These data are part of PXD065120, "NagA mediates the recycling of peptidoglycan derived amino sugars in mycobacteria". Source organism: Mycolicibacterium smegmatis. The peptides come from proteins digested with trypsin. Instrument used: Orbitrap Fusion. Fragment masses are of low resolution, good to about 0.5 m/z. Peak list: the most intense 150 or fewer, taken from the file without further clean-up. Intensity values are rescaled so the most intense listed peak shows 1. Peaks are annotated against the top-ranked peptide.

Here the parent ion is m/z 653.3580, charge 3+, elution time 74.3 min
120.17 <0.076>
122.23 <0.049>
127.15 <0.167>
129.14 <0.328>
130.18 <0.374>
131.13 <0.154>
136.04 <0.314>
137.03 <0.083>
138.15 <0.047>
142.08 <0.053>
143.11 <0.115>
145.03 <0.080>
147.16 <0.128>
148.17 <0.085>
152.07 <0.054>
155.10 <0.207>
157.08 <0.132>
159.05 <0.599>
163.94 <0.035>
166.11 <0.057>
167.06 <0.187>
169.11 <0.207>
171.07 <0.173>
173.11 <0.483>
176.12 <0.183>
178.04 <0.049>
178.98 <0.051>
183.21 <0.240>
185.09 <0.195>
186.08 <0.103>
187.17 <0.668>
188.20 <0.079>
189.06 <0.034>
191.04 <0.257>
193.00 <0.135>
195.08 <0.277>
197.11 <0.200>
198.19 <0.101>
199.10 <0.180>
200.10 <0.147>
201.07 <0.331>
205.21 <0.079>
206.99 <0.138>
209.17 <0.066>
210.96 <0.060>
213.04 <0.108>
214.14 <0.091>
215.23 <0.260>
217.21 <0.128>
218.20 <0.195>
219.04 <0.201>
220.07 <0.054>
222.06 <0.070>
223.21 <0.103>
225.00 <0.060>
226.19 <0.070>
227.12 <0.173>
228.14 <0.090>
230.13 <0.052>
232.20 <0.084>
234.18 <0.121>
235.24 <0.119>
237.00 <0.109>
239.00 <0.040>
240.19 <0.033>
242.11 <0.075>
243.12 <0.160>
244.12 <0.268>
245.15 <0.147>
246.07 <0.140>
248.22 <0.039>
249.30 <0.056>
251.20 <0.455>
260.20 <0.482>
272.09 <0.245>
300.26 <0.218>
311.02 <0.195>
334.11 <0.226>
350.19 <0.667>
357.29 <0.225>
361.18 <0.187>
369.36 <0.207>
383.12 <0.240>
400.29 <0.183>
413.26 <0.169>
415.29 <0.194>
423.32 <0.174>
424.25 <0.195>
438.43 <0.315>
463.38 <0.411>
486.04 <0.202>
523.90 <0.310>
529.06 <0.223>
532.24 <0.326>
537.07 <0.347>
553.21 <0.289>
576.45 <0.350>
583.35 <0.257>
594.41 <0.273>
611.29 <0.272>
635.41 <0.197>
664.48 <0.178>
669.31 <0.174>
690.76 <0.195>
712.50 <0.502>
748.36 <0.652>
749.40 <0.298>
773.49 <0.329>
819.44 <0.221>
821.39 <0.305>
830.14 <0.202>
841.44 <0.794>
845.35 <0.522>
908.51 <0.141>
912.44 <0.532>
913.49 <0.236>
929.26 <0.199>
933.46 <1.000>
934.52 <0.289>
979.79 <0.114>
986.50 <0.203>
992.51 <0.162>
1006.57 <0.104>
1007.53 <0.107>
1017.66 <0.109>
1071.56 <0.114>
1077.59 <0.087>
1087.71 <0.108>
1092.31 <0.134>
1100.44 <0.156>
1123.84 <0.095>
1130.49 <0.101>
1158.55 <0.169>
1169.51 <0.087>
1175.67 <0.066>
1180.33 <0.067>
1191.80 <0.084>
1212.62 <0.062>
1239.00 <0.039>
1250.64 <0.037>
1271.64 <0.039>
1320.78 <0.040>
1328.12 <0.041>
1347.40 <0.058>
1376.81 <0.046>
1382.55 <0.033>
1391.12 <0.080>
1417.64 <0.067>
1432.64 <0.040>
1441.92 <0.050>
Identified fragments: y1 147.16, y2 260.20, y3 423.32, y5 611.29, y6 712.50, y7 841.44, y8 912.44, y13 1382.55, b2 251.20, b3 350.19, b4 463.38, b4++ 232.20, b5 576.45, b8 819.44, b9 933.46, b10++ 523.90, y1-H2O 129.14, y2-H2O 242.11, y2-NH3 243.12, b7 or y14++ 748.36, imm. Y 136.04, y8 iso1 913.49, b9 iso1 934.52
Possible peptides:
- LHVIIGDANLAETSTYLK, 99%
Modified residues: none | Chemical formula: C88H144N22O28 | Theoretical neutral mass: 1957.0520 Da | Cleavages seen: 13 of 17 | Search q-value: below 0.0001 | Protein: Pup deamidase/depupylase (dop, A0QZ49)